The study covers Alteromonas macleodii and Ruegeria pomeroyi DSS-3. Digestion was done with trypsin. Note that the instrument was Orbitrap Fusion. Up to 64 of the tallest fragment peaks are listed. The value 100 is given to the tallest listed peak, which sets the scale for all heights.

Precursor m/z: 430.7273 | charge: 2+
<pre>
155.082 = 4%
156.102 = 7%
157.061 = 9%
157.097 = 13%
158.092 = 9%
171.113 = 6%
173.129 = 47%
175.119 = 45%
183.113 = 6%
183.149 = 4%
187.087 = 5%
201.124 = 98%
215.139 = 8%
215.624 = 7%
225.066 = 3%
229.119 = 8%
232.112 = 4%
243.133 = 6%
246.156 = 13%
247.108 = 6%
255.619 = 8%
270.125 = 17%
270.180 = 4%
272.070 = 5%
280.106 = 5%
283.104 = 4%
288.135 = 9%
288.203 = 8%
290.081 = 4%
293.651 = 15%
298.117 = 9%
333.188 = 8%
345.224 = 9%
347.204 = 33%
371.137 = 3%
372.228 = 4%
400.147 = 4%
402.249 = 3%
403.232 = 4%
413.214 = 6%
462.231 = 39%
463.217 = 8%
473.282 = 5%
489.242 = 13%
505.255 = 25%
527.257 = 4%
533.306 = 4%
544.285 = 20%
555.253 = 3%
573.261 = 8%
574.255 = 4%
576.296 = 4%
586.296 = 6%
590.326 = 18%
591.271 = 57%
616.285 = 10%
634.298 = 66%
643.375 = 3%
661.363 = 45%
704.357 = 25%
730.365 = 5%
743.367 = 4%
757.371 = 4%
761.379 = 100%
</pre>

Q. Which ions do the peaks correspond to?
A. 157.097: b2, 158.092: y1-NH3, 175.119: y1, 246.156: y2, 270.180: b3, 347.204: y3, 462.231: y4, 573.261: y5-H2O, 591.271: y5, 704.357: y6, 743.367: y7-H2O, 761.379: y7

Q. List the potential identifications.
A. VGLEDTAR
Est. probability: 0.99

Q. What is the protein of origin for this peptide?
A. Antifreeze glycopeptide polyprotein (SPO1633, Q5LSY1, Ruegeria pomeroyi), residues 479 to 486.

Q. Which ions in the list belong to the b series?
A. b2 and b3.

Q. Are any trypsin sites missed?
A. No.